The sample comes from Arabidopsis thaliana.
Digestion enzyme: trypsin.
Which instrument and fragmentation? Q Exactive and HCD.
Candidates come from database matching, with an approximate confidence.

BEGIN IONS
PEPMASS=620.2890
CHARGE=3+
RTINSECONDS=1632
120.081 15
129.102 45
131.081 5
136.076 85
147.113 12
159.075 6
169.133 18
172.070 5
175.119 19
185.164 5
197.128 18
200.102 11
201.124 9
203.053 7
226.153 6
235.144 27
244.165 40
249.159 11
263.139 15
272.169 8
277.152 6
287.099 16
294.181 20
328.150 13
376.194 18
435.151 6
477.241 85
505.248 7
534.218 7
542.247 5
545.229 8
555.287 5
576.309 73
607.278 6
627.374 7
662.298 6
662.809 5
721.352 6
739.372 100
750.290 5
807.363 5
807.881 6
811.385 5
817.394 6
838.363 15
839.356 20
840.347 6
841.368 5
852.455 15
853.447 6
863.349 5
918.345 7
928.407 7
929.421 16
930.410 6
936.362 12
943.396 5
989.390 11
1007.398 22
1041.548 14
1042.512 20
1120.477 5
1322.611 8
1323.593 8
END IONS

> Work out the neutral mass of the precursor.
1857.845 Da, calculated as (m/z − 1.00728) × 3.

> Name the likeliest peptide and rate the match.
SAEM[Oxidation]VTDEGAIYVTSNR
Match probability: 99%
Close rivals: none

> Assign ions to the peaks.
131.081 = a2 | 136.076 = immonium Y | 159.075 = b2 | 175.119 = y1 | 201.124 = int(VT) | 235.144 = int(YV-CO) | 249.159 = int(IY-CO) | 263.139 = int(YV) | 277.152 = int(IY) | 376.194 = y3 | 435.151 = b4 | 477.241 = y4 | 534.218 = b5 | 555.287 = y10++ | 576.309 = y5 | 721.352 = y6-H2O | 739.372 = y6 | 750.290 = b7 | 852.455 = y7 | 918.345 = b9-H2O | 936.362 = b9 | 943.396 = b10-CH4SO | 989.390 = b10-H2O | 1007.398 = b10 | 1120.477 = b11